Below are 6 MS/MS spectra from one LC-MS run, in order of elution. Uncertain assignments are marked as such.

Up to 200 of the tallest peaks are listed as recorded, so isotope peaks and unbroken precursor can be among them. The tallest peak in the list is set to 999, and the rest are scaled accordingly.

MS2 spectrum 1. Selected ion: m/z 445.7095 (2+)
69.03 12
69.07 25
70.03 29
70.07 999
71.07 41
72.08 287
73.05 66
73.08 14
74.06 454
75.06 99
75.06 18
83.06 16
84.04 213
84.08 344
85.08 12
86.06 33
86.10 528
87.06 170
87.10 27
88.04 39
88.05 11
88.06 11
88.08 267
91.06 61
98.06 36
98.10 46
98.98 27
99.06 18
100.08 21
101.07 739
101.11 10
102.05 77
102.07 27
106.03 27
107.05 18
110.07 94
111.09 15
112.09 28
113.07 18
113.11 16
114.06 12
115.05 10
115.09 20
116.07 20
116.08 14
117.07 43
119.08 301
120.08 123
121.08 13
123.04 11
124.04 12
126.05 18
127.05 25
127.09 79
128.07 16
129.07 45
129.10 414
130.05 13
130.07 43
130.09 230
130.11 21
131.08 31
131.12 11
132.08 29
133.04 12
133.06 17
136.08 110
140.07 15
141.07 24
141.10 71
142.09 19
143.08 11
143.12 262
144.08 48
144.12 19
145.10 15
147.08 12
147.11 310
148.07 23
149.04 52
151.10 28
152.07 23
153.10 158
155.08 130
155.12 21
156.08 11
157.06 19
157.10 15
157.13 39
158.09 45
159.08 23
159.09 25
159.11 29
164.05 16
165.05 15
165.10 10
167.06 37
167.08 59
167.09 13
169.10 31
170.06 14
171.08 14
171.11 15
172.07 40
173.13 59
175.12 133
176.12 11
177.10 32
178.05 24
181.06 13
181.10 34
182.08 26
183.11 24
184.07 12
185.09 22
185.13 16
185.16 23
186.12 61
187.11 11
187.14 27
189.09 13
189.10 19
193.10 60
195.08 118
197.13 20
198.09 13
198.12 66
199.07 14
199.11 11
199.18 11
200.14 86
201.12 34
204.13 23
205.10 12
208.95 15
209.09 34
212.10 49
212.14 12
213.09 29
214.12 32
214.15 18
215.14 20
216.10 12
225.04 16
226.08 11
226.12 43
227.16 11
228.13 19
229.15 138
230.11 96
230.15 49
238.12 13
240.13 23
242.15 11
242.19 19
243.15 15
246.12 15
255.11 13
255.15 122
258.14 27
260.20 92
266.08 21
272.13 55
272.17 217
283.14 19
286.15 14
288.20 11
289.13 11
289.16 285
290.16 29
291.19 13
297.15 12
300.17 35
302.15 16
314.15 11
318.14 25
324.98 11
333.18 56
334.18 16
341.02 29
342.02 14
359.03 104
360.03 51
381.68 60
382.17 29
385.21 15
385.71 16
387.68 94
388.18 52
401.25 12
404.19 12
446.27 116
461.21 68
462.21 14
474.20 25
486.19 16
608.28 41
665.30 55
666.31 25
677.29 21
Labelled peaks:
mz,ion
70.07,immonium P
71.07,immonium P 13C
87.06,immonium N
88.04,immonium D
101.07,a1
102.07,a1 13C
112.09,immonium R-NH3
120.08,immonium F
121.08,immonium F 13C
129.07,b1
158.09,y1-NH3
175.12,y1
176.12,y1 13C
198.12,a2
226.12,b2
272.13,y2-NH3
283.14,b3
289.16,y2
290.16,y2 13C
381.68,y7++
404.19,y3
461.21,y4
474.20,int(PGFGD)
608.28,y5
665.30,y6
666.31,y6 13C
Call: [+57.0215]-APGFGDNR (70%)

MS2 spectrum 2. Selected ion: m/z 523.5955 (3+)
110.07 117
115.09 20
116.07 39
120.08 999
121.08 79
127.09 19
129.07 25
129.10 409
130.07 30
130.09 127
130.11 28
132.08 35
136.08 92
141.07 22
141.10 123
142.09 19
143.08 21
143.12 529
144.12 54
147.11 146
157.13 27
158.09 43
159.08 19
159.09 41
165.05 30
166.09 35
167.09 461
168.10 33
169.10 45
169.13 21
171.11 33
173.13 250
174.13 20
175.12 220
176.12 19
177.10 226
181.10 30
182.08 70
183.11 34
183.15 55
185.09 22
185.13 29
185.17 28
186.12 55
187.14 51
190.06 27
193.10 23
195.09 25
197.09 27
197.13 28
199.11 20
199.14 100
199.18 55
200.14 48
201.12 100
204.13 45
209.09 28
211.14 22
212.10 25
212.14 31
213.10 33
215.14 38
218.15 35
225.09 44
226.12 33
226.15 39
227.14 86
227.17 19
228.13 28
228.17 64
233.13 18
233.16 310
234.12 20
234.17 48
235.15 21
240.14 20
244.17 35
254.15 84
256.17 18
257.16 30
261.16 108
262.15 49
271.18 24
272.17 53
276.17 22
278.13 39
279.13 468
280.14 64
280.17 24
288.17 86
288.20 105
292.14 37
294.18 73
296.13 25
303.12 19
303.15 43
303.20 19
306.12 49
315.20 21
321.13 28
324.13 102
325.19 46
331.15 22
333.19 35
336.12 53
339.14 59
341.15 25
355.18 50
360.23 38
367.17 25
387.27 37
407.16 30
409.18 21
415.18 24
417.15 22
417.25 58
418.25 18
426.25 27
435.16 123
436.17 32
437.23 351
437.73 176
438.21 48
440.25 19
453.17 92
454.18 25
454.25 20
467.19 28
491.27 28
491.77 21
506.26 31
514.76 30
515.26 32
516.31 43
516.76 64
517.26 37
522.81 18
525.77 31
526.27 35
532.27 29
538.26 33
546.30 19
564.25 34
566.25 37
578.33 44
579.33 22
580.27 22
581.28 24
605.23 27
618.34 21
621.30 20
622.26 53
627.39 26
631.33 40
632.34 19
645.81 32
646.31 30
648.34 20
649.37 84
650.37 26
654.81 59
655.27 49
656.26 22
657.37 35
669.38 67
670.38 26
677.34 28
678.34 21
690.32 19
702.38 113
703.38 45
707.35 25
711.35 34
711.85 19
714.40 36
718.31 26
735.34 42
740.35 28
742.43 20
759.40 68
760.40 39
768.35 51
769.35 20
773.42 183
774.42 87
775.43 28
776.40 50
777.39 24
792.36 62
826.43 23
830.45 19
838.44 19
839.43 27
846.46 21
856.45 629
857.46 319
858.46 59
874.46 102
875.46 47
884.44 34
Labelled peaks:
mz,ion
110.07,immonium H
120.08,immonium F
121.08,immonium F 13C
158.09,y1-NH3
175.12,y1
176.12,y1 13C
212.10,int(PGG)
233.16,a2
234.17,a2 13C
261.16,b2
271.18,y2-NH3
288.20,y2
341.15,int(PGGE)
387.27,y3
415.18,int(GEEV)
435.16,int(EEH[+57.0215]-H2O)
436.17,int(EEH[+57.0215]-H2O) 13C
453.17,int(EEH[+57.0215])
516.31,y4
516.76,y9-H2O++
517.26,y9-H2O++ 13C
525.77,y9++
526.27,y9++ 13C
566.25,int(LEEH[+57.0215])
581.28,y10-H2O++
645.81,y11-H2O++
646.31,y11-H2O++ 13C
654.81,y11++
702.38,y6
703.38,y6 13C
711.35,y12++
711.85,y12++ 13C
759.40,y7
760.40,y7 13C
792.36,b6-H2O
838.44,y8-H2O
839.43,y8-NH3
856.45,y8
857.46,y8 13C
858.46,y8 13C2
Call: FLEEH[+57.0215]PGGEEVLR (75%)

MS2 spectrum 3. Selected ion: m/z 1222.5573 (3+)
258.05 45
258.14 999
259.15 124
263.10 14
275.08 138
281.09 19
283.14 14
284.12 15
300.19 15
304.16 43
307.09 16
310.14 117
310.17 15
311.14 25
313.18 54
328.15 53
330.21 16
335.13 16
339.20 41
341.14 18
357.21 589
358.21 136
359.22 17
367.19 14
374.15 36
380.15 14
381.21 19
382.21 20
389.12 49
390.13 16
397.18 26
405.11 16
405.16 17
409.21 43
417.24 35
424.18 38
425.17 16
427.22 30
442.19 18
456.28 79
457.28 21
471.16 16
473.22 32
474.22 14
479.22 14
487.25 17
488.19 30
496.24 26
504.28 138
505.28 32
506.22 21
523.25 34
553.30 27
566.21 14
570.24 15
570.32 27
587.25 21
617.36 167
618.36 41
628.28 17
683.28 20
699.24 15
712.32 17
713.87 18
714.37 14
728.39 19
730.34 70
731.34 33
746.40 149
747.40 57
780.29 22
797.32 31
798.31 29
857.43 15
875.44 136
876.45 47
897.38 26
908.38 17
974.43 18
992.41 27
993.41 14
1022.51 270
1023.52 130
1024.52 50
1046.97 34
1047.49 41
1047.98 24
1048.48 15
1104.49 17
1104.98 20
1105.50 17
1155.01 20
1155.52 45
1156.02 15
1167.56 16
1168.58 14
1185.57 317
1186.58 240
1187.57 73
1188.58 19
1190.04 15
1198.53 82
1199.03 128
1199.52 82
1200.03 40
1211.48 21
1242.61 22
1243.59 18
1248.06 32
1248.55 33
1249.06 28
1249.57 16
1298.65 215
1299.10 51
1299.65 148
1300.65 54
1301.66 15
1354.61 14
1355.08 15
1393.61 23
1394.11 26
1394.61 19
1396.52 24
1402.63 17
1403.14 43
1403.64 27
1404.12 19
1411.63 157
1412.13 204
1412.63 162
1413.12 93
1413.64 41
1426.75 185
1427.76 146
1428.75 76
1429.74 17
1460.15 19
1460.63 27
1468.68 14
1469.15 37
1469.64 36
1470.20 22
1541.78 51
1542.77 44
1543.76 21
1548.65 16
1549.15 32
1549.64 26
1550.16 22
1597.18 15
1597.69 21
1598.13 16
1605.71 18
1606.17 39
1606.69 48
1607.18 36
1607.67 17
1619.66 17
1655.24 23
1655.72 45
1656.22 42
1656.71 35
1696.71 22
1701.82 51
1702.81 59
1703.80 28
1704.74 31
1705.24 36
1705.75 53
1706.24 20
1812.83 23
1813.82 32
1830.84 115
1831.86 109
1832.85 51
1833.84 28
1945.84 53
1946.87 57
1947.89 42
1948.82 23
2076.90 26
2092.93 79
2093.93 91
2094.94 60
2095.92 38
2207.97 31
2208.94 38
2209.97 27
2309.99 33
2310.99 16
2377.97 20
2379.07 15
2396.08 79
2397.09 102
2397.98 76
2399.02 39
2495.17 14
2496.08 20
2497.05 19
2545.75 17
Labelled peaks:
mz,ion
258.14,b2
259.15,b2 13C
263.10,int(DF)
275.08,int(NC[+57.0215])
304.16,y2
310.14,int(PET-H2O)
311.14,int(YF)
313.18,int(VVN)
328.15,int(PET)
339.20,b3-H2O
341.14,int(NPE)
357.21,b3
358.21,b3 13C
359.22,b3 13C2
374.15,int(VNC[+57.0215])
389.12,int(NC[+57.0215]N)
390.13,int(NC[+57.0215]N) 13C
405.11,int(DEC[+57.0215])
417.24,y3
427.22,int(PETV)
442.19,int(NPET)
456.28,b4
457.28,b4 13C
473.22,int(VVNC[+57.0215])
474.22,int(VVNC[+57.0215]) 13C
487.25,y4-NH3
488.19,int(VNC[+57.0215]N)
504.28,y4
505.28,y4 13C
553.30,b5-NH3
570.32,b5
617.36,y5
618.36,y5 13C
713.87,y11++
714.37,y11++ 13C
728.39,y6-H2O
730.34,b6
731.34,b6 13C
746.40,y6
747.40,y6 13C
857.43,y7-H2O
875.44,y7
876.45,y7 13C
1022.51,y8
1023.52,y8 13C
1024.52,y8 13C2
1046.97,y16++
1104.49,y17++
1155.01,y18++
1155.52,y18++ 13C
1156.02,y18++ 13C2
1167.56,y9-H2O
1185.57,y9
1186.58,y9 13C
1187.57,y9 13C2
1188.58,y9 13C3
1198.53,y19++
1199.03,y19++ 13C
1199.52,y19++ 13C2
1200.03,y19++ 13C3
1248.06,y20++
1248.55,y20++ 13C
1249.06,y20++ 13C2
1298.65,y10
1299.65,y10 13C
1300.65,y10 13C2
1354.61,y22-NH3++
1402.63,y23-H2O++
1403.14,y23-H2O++ 13C
1403.64,y23-H2O++ 13C2
1411.63,y23++
1412.13,y23++ 13C
1412.63,y23++ 13C2
1413.12,y23++ 13C3
1426.75,y11
1427.76,y11 13C
1428.75,y11 13C2
1460.15,y24-NH3++
1460.63,b24++
1541.78,y12
1548.65,y25++
1549.15,y25++ 13C
1549.64,y25++ 13C2
1597.18,y26-NH3++
1597.69,y26-NH3++ 13C
1655.24,y27++
1701.82,y13
1704.74,y28++
1705.24,y28++ 13C
1705.75,y28++ 13C2
1812.83,y14-H2O
1813.82,y14-NH3
1830.84,y14
1831.86,y14 13C
1832.85,y14 13C2
1833.84,y14 13C3
2092.93,y16
2093.93,y16 13C
2094.94,y16 13C2
2207.97,y17
Call: [+57.0215]-TVVVNC[+57.0215]NPETVSTDFDEC[+57.0215]DKLYFEELSLER (60%)

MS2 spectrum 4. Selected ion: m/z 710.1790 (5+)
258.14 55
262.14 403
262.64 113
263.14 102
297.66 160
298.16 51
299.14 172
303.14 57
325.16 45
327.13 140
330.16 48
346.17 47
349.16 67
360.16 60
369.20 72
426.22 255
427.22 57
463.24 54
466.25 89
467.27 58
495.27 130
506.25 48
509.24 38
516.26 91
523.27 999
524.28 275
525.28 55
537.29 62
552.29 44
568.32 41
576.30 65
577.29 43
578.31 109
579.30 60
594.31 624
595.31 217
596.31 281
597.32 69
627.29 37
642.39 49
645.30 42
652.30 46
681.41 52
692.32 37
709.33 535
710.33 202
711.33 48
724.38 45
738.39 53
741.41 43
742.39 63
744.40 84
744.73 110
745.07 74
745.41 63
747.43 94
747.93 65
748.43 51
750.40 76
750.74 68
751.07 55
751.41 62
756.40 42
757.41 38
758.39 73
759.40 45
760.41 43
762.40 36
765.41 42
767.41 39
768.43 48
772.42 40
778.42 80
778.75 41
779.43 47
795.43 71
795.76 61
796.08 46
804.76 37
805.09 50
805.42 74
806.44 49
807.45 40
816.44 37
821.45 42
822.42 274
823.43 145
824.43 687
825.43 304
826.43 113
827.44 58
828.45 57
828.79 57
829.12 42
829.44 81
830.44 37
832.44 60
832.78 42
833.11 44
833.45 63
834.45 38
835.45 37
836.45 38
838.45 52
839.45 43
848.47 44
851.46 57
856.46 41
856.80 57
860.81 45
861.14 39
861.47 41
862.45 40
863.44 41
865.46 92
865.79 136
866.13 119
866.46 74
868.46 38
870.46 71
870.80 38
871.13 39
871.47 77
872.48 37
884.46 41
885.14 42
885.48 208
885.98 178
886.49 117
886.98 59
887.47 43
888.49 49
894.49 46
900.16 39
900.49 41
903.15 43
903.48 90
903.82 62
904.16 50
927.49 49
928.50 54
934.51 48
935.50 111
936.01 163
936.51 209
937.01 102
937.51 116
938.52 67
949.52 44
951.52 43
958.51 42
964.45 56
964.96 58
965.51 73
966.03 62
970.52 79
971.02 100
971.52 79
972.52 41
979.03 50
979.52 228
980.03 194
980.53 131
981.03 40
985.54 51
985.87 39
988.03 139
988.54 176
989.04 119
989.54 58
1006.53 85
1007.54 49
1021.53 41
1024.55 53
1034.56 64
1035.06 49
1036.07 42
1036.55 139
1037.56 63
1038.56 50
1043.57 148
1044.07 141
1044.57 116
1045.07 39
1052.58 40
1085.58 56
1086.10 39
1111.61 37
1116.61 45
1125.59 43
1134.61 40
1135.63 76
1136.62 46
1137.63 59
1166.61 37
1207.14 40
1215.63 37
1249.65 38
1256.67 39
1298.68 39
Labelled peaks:
mz,ion
262.14,y2
596.31,b6
597.32,b6 13C
724.38,y13-NH3++
765.41,y6
778.42,b8-H2O
779.43,b8-H2O 13C
885.48,y16-H2O++
885.98,y16-H2O++ 13C
886.49,y16-H2O++ 13C2
886.98,y16-H2O++ 13C3
894.49,y16++
951.52,y17++
979.52,y8
980.53,y8 13C
1036.55,y19-H2O++
Call: VEAPQALSENVLFGMGNPLLDISAVVDKDFLDK via the M+2 peak (45%)

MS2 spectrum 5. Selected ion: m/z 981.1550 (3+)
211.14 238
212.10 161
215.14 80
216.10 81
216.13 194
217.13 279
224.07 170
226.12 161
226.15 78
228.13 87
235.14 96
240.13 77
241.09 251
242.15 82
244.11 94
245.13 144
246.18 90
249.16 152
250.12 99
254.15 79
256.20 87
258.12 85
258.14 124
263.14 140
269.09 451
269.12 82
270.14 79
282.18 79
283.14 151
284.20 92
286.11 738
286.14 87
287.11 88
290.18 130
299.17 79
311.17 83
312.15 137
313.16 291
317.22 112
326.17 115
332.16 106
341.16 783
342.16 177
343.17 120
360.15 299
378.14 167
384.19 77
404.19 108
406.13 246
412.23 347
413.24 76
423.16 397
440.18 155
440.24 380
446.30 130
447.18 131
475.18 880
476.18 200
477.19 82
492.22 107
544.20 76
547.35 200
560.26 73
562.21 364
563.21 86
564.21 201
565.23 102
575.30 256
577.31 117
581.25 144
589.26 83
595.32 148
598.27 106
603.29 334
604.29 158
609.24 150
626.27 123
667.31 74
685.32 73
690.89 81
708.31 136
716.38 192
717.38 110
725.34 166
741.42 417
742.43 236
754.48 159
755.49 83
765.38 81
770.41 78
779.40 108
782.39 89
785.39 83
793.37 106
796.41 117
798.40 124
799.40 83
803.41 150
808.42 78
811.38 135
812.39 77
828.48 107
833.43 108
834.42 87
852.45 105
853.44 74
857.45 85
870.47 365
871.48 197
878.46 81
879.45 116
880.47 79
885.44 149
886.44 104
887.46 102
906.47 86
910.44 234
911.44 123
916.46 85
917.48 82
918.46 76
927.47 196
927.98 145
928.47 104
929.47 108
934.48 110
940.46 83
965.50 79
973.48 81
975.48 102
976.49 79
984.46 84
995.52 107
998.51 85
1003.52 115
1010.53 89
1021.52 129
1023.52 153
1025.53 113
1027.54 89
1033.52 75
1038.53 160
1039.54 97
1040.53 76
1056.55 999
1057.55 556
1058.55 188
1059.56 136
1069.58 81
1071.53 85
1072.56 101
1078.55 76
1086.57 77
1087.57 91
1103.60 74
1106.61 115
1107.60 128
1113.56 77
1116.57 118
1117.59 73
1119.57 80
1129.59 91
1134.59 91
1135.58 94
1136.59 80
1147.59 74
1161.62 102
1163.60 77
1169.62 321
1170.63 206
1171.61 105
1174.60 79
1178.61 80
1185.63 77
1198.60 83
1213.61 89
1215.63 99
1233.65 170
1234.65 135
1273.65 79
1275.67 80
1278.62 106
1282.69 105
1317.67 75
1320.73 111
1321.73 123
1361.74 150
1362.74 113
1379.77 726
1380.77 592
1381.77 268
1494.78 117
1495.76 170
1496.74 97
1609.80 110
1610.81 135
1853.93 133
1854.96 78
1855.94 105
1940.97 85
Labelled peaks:
mz,ion
215.14,y4-NH3++
246.18,y2
258.12,a2
269.09,b2-NH3
269.12,int(NPG)
286.11,b2
287.11,b2 13C
326.17,int(DPL)
332.16,int(SPF)
341.16,int(PGW)
342.16,int(PGW) 13C
360.15,int(PFD)
423.16,b4-NH3
440.18,b4
446.30,y4
447.18,int(SPFD)
475.18,int(PFDD)
476.18,int(PFDD) 13C
477.19,int(PFDD) 13C2
547.35,y5
598.27,a5
603.29,int(PGWVY)
604.29,int(PGWVY) 13C
609.24,b5-NH3
626.27,b5
685.32,int(PFDDPL)
708.31,b6-NH3
716.38,int(PGWVYI)
717.38,int(PGWVYI) 13C
725.34,b6
741.42,y7
742.43,y7 13C
796.41,y14-H2O++
852.45,y8-H2O
853.44,y8-NH3
870.47,y8
918.46,y16-H2O++
927.47,y16++
975.48,precursor-NH3+++
984.46,b8-NH3
1027.54,y18++
1038.53,y9-H2O
1056.55,y9
1057.55,y9 13C
1058.55,y9 13C2
1059.56,y9 13C3
1169.62,y10
1170.63,y10 13C
1282.69,y11
1361.74,y12-H2O
1362.74,y12-H2O 13C
1379.77,y12
1380.77,y12 13C
1381.77,y12 13C2
1494.78,y13
1609.80,y14
1610.81,y14 13C
1853.93,y16
1940.97,y17
Call: [+57.0215]-NNPGWVYISPFDDPLIWEGHTSLVK (65%)

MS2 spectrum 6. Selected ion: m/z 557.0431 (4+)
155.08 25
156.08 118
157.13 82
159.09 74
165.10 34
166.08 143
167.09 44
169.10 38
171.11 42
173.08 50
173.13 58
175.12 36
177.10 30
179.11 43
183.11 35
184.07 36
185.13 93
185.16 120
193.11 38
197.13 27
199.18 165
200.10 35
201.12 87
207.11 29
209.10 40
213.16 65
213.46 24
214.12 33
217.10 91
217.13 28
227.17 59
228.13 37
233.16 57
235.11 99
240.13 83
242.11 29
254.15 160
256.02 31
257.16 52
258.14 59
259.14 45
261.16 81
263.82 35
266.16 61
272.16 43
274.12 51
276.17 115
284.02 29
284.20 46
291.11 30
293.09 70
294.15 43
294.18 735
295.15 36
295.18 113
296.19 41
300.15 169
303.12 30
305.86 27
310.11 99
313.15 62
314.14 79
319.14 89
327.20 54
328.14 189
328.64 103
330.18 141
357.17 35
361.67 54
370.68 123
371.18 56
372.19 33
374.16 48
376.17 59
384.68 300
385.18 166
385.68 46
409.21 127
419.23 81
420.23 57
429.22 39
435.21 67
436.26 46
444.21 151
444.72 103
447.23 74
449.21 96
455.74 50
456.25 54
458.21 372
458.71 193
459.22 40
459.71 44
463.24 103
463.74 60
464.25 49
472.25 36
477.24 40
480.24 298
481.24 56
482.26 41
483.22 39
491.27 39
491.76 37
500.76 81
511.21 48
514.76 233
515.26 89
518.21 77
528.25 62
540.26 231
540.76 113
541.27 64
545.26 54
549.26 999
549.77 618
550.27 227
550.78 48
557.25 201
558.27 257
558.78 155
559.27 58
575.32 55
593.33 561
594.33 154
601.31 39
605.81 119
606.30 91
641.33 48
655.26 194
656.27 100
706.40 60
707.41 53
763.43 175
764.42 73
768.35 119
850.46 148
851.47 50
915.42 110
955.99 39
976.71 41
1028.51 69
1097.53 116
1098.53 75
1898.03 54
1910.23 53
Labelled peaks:
mz,ion
157.13,int(LA-CO)
171.11,int(GI)
173.13,int(LS-CO)
183.11,int(LS-H2O)
185.13,int(LA)
199.18,int(IL-CO)
201.12,int(LS)
207.11,int(FS-CO)
209.10,int(HA)
217.10,int(FS-H2O)
227.17,int(IL)
233.16,int(LF-CO)
235.11,int(FS)
240.13,int(SGI-H2O)
258.14,int(SGI)
261.16,int(LF)
276.17,y2-H2O
284.20,int(GIL)
294.18,y2
295.18,y2 13C
300.15,int(LAD)
310.11,b2
328.14,b5++
328.64,b5++ 13C
384.68,b6++
385.18,b6++ 13C
385.68,b6++ 13C2
409.21,y3
449.21,b7-H2O++
458.21,b7++
458.71,b7++ 13C
459.22,b7++ 13C2
480.24,y4
481.24,y4 13C
483.22,int(HHAH)
514.76,b8++
515.26,b8++ 13C
518.21,b4
549.26,b9-H2O++
549.77,b9-H2O++ 13C
550.27,b9-H2O++ 13C2
575.32,y5-H2O
593.33,y5
594.33,y5 13C
605.81,b10-H2O++
606.30,b10-H2O++ 13C
763.43,y7
768.35,b6
850.46,y8
851.47,y8 13C
915.42,b7
1097.53,b9-H2O
1098.53,b9-H2O 13C
1898.03,y17-H2O
Call: [+57.0215]-DHHAHLFLSIFSGILADFK (40%); alternatively DH[+57.0215]HAHLFLSIFSGILADFK (30%)

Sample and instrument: The sample: genotype: wild type. Digestion enzyme: trypsin. Fragmentation technique: HCD.